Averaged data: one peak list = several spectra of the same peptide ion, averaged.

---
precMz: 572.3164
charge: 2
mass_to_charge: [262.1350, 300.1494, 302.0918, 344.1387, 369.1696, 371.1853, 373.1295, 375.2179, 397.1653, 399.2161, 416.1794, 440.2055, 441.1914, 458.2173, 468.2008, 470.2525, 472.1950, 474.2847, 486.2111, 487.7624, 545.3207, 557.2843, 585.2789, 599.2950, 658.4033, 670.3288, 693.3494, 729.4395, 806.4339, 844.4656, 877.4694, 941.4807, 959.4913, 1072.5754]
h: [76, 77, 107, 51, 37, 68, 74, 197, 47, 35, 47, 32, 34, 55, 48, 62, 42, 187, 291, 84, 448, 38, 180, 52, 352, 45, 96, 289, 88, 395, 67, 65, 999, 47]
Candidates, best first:
* ALDDAIAVLDK, probability 99%
Mods: none
Molecular formula: C50H86N12O18
Monoisotopic mass: 1142.6183 Da
Matched intensity: 82%
Backbone bonds with an ion: 9 of 10
Marked peaks: 262.14 is y2; 300.15 is b3; 302.09 is DDA internal; 344.14 is LDD internal; 371.19 is DAIA internal; 375.22 is y3; 397.17 is b4-H2O; 399.22 is AVLD internal; 458.22 is a5; 468.20 is b5-H2O; 474.28 is y4; 486.21 is b5; 545.32 is y5; 599.30 is b6; 658.40 is y6; 670.33 is b7; 729.44 is y7; 844.47 is y8; 941.48 is y9-H2O; 959.49 is y9; 1072.58 is y10

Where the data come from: The analysed material came from Zea mays. Ions fragmented via CID.